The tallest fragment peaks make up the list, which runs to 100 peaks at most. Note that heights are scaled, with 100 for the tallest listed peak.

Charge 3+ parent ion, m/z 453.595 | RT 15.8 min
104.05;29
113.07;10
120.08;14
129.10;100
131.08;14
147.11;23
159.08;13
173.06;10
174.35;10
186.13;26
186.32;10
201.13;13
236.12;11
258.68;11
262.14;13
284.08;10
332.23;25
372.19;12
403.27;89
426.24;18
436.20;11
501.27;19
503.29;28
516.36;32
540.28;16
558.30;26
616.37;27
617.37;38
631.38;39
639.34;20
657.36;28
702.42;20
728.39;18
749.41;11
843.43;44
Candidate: DGGIKSVADLAGKK [99%]
Modified residues: none | Elemental formula: C58H103N17O20 | Matched intensity: 63% | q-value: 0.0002 | Source protein: Amino acid ABC transporter substrate-binding protein (C3Y92_19265, A0A4P6HPM8) | Residues: 130-143 | Measured neutral mass: 1357.763 Da
Identified fragments:
129.10: y1-H2O
147.11: y1
173.06: b2
186.13: int(GK)
258.68: y5²⁺
332.23: y3
403.27: y4
516.36: y5
540.28: b6-H2O
558.30: b6
631.38: y6
639.34: b7-H2O
657.36: b7
702.42: y7
728.39: b8
843.43: b9

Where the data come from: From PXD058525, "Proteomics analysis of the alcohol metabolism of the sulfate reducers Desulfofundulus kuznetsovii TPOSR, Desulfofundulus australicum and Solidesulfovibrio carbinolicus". Conditions of this sample: material: cells; genotype: wild type; treatment: electron donor: ethanol; dose: 20 mM; medium: sulfate basal medium with cobalt and vitamin B12; time: mid-exponential phase. Protease: trypsin. Spectra from Orbitrap Exploris 480, fragmentation method HCD.